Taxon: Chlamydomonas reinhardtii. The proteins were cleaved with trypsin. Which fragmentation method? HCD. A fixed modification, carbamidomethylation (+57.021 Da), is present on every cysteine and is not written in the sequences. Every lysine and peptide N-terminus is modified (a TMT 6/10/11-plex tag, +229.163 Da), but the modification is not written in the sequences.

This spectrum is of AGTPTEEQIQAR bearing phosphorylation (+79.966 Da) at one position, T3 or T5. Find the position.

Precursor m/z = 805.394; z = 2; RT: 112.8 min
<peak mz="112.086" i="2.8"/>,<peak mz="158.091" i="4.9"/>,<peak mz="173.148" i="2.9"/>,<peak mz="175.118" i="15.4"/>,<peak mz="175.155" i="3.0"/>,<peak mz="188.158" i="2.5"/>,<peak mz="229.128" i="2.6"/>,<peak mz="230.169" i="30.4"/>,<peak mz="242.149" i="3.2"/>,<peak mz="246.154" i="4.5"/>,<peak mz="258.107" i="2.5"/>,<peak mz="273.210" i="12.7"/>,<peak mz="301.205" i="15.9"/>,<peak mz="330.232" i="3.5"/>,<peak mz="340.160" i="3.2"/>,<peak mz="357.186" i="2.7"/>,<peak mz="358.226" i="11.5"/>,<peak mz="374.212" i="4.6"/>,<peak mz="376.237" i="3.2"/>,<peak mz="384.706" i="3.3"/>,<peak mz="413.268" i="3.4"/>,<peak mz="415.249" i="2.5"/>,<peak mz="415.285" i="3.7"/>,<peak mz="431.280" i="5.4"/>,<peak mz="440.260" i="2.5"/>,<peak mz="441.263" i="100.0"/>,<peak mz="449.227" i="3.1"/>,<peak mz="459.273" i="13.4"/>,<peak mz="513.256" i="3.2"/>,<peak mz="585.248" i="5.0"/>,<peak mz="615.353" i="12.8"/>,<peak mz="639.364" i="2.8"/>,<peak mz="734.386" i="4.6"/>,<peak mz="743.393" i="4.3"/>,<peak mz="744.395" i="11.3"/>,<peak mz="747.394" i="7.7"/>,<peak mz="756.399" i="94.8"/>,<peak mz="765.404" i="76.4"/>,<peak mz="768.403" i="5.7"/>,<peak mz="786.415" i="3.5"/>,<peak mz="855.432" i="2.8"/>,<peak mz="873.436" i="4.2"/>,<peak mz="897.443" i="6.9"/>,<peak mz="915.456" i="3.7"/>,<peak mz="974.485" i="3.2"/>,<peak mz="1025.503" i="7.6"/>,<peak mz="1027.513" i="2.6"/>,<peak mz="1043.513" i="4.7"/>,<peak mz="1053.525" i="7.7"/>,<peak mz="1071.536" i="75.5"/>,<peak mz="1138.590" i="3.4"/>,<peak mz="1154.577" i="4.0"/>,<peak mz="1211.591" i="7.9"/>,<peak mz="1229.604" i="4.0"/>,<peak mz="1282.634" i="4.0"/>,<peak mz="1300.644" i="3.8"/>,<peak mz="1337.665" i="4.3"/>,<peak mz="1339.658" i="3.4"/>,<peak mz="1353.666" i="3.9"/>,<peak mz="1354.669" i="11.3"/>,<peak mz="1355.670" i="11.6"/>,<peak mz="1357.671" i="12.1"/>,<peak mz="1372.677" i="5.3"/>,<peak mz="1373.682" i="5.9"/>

The modification resides on T3; written in full, AGT[Phospho]PTEEQIQAR. Ion(s) y8 at 974.485 and y9 at 1071.536: match for T3, no match for T5.

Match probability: 99%
What each peak is: y1 175.12; y2 246.15; y3 374.21; y5 615.35; y6 744.40; y7 873.44; y8 974.49; y9 1071.54; b1 301.21; b2 358.23; y1-NH3 158.09; y2-NH3 229.13; y3-NH3 357.19; y7-H2O 855.43; y9-H2O 1053.53; y10-H3PO4 1154.58; y11-H3PO4 1211.59; b3-H3PO4 441.26; b5-H3PO4 639.36; b6-H3PO4 768.40; b7-H3PO4 897.44; b8-H3PO4 1025.50; b9-H3PO4 1138.59; a1 273.21; a2 330.23; parent-H3PO4^2 756.40; int QI 242.15; int EQ 258.11; int PTEEQ 585.25; immonium R-NH3 112.09; intact tag 230.17